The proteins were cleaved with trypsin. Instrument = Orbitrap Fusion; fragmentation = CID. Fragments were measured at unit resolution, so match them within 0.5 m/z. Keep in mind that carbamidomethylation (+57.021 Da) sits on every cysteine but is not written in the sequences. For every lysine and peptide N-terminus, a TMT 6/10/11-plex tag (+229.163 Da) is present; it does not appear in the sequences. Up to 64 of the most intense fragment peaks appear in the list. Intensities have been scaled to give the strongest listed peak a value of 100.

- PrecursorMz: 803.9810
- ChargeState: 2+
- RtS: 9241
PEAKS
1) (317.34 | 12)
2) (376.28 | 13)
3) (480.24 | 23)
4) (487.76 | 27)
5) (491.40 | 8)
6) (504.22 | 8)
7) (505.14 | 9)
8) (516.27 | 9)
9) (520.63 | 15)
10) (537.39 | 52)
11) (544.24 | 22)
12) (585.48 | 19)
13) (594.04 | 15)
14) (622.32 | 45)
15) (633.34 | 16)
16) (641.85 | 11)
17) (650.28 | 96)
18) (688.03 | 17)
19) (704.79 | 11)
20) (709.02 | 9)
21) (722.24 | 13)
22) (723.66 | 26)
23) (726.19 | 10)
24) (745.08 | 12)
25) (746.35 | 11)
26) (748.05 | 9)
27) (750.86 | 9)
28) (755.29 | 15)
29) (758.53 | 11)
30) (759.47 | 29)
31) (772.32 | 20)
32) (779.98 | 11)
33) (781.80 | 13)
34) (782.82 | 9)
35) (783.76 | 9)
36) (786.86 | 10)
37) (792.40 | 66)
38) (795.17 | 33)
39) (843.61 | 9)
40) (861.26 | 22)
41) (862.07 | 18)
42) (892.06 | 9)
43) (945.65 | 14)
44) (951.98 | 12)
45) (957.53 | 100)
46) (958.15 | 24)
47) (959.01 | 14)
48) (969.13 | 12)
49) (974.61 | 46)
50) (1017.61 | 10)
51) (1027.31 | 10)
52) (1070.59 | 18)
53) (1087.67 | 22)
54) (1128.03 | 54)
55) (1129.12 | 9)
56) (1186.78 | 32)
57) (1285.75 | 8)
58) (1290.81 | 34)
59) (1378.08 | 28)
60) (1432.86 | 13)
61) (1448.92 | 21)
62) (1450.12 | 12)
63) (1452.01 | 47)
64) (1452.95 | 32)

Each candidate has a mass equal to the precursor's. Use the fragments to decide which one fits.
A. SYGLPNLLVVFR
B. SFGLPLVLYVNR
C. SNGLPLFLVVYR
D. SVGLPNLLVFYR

The peptide is SYGLPNLLVVFR (A). Matched ions (b and y): 17 for A, 5 for B, 5 for C and 3 for D.

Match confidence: 99%
Fragment matches:
317.34	b1
480.24	b2
537.39	b3
633.34	y5
650.28	b4
746.35	y6
795.17	precursor-H2O(2+)
843.61	b6-H2O or y7-NH3
957.53	y8
974.61	b7
1070.59	y9 or b8-NH3
1087.67	b8
1128.03	y10
1129.12	y10 13C
1186.78	b9
1285.75	b10
1290.81	y11
1432.86	b11